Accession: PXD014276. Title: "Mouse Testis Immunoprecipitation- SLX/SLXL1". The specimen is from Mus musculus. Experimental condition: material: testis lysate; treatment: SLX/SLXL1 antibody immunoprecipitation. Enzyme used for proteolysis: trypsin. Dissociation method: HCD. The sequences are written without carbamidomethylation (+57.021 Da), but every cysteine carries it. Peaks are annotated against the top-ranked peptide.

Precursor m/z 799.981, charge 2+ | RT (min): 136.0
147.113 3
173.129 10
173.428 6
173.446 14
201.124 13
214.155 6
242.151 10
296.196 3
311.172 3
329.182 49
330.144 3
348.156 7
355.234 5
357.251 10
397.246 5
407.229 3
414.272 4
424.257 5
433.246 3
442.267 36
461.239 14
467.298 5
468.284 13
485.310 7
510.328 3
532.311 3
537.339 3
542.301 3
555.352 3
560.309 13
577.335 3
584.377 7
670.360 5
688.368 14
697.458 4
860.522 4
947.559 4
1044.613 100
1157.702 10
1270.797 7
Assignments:
* 147.113 = y1
* 173.129 = a2
* 201.124 = b2
* 214.155 = int LQ-CO
* 242.151 = int LQ
* 311.172 = b3-H2O
* 329.182 = b3
* 330.144 = int PSY-H2O
* 348.156 = int PSY
* 355.234 = int LQL
* 357.251 = y3
* 414.272 = a4
* 424.257 = b4-H2O
* 442.267 = b4
* 461.239 = int IPSY
* 467.298 = y4-H2O
* 468.284 = y4-NH3
* 485.310 = y4
* 537.339 = b5-H2O
* 555.352 = b5
* 560.309 = int PSYLV
* 584.377 = y5
* 688.368 = int PSYLVQ
* 697.458 = y6
* 860.522 = y7
* 947.559 = y8
* 1044.613 = y9
* 1157.702 = y10
Best hit: SLQLIPSYLVQPLK
Confidence: almost certain
Modifications: none
Formula: C76H127N17O20
Share of listed intensity explained: 86%
Bond coverage: 11 of 13
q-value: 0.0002
Residues whose order the peaks leave open: S1-L2, P12-L13